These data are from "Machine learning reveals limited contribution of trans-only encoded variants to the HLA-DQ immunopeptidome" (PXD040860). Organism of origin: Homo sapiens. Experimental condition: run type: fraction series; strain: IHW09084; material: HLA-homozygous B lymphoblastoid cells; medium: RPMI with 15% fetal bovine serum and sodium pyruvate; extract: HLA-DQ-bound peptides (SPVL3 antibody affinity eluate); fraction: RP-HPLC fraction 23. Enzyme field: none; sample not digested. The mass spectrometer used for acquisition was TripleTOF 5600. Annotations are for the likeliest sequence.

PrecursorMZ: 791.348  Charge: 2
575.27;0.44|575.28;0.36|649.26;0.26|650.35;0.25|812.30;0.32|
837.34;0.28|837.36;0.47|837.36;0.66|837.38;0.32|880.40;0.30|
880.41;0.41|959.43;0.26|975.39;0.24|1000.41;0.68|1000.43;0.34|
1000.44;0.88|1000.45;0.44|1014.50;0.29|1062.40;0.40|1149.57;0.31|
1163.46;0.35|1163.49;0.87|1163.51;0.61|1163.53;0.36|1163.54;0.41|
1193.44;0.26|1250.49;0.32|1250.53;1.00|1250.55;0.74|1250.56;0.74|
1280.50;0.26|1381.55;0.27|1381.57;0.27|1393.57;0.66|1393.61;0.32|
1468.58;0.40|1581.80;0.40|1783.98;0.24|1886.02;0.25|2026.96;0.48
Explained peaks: y(5) 575.28 | y(7) +FD 837.38 | y(8) +Y 1000.44 | y(10) +SY 1250.53 | y(11) +M 1381.57 | y(12) +S 1468.58 | b(9) 1163.51 | b(11) +DD 1393.57
Call: LSMSYYFDRDDVA
Est. probability: 99%
PTMs: none; Monoisotopic mass: 1580.6817 Da; Matched intensity: 26%; Organism: Homo sapiens; Observed mass: 1580.681 Da